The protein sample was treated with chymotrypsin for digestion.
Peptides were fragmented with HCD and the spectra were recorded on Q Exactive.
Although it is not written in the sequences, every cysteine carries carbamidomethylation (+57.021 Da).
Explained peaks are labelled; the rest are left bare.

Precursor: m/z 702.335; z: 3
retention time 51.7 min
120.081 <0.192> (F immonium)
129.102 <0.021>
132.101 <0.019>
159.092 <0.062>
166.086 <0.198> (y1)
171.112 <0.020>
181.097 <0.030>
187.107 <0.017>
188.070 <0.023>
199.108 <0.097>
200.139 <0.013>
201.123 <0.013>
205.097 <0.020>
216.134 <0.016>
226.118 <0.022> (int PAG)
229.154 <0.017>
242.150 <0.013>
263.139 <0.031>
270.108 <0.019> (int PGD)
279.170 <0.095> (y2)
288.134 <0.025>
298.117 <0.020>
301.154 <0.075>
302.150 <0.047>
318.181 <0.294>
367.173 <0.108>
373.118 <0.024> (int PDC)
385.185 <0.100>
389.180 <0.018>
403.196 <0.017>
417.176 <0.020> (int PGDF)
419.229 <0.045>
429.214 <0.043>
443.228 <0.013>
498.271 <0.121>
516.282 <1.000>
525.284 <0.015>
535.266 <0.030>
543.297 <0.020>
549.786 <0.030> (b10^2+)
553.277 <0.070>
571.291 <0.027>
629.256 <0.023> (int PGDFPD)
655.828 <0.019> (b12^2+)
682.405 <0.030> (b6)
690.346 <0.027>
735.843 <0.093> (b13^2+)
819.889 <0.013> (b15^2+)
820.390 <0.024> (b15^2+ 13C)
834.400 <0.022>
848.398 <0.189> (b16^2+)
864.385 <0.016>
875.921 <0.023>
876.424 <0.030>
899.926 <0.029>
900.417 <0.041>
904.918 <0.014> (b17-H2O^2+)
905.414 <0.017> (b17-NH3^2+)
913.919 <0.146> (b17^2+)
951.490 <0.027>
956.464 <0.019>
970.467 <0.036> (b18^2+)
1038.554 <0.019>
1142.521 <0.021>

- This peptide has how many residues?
  19 residues.

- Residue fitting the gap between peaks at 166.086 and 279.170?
  Measured gap 113.084 versus residue mass 113.084: a match to leucine or isoleucine (L/I).

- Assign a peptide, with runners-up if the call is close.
  KRSPNVPGDFPDCPAGMLF, confident, 99%

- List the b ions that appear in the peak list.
  b6, b10, b12, b13, b15, b16, b17 and b18.

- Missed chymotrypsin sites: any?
  The missed-cleavage count is 1, with no cut after L18.

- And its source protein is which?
  Ribonucleases P/MRP protein subunit POP1 (POP1, Q99575), residues 654 to 672.

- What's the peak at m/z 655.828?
  m/z 655.828 is b12^2+: the first 12 residues (KRSPNVPGDFPD), charge 2+.